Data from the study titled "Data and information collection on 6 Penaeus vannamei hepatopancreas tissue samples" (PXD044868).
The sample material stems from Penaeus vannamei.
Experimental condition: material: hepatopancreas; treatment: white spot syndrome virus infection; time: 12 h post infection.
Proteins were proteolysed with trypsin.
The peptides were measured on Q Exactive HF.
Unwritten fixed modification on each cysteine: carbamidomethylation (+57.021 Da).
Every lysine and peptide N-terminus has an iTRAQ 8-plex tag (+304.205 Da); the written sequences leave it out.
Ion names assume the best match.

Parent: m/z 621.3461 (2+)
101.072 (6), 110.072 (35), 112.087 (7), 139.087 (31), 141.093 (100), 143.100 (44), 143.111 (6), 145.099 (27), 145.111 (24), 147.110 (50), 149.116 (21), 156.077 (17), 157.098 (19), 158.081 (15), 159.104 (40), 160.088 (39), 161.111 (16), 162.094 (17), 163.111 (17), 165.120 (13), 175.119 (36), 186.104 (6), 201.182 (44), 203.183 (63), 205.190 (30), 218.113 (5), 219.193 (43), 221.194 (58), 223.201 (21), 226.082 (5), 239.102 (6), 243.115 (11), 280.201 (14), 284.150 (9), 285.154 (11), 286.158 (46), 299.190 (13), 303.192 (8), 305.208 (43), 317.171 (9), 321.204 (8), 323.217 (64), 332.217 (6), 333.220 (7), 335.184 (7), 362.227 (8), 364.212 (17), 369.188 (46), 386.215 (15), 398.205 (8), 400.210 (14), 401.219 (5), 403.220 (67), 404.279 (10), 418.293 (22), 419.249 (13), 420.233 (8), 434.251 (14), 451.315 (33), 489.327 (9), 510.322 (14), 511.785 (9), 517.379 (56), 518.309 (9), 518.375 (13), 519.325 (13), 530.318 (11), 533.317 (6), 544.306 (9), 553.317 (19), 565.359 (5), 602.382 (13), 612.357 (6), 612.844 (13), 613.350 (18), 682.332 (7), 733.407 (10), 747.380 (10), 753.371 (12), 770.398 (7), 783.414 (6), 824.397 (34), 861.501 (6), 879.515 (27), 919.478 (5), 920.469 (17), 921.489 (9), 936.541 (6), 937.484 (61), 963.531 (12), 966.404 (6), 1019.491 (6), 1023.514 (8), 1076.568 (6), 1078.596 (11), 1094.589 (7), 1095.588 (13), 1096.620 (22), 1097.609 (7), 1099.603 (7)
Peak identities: 175.119 is y1; 110.072 is immonium H; 824.397 is y8; 418.293 is b1; 613.350 is precursor-NH3++ 13C; 612.844 is precursor-NH3++; 753.371 is y7; 489.327 is b2; 682.332 is y6; 112.087 is immonium R-NH3
Candidates, best first:
  LAASGPHER [probable, 90%]
Mods: only the fixed ones | Calculated monoisotopic mass: 1240.6831 Da | Error: -4.4 ppm | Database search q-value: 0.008 | Protein: MAM domain-containing protein (C7M84_021445, A0A3R7PBW7) | Position in protein: 474-482 | Stretches of unproven order: S4-E8